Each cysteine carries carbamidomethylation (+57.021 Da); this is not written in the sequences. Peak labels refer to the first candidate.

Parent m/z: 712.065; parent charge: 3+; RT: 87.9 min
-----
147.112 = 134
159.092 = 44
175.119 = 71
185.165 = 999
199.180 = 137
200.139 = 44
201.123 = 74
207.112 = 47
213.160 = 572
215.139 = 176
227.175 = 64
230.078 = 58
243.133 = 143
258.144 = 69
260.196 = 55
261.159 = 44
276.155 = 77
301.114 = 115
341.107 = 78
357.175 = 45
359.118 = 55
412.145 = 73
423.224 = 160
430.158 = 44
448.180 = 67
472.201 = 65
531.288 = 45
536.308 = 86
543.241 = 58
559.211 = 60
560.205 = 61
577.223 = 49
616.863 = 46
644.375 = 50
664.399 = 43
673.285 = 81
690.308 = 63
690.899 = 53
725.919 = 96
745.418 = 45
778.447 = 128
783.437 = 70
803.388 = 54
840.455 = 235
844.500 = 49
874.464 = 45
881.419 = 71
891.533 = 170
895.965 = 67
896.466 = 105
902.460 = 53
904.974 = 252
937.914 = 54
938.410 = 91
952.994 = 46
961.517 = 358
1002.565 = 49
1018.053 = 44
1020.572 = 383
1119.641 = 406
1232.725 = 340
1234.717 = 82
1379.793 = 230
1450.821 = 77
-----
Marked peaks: y1 147.112; a2 185.165; int. LL-CO 199.180; b2 213.160; int. LE-CO 215.139; int. LL 227.175; int. ND 230.078; int. LE 243.133; y2-H2O 258.144; int. FL 261.159; y2 276.155; int. NDA 301.114; int. END-H2O 341.107; int. LEN 357.175; int. END 359.118; y3 423.224; int. ENDA 430.158; int. NDAF 448.180; int. LEND 472.201; y4 536.308; y10++ 616.863; y5 664.399; y12++ 725.919; y6 778.447; y13++ 783.437; y14++ 840.455; a8 874.464; y7 891.533; y15-H2O++ 895.965; y15-NH3++ 896.466; b8 902.460; y15++ 904.974; y16-NH3++ 952.994; y16++ 961.517; y8-H2O 1002.565; y17++ 1018.053; y8 1020.572; y9 1119.641; y10 1232.725; y11 1379.793; y12 1450.821
Shortlist: {"VLLENDAFLVELNKLFEK": "99%"}
Mods: none | Elemental formula: C100H160N22O29 | Intensity explained: 82% | Bonds covered: 17 of 17 | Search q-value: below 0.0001 | Species: Nasonia vitripennis | Precursor neutral mass: 2133.173 Da | Residues whose order the peaks leave open: none

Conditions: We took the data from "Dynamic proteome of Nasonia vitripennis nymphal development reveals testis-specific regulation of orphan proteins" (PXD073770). Biological source: Nasonia vitripennis. Proteins were cut into peptides with trypsin. Acquisition was done on Q Exactive HF.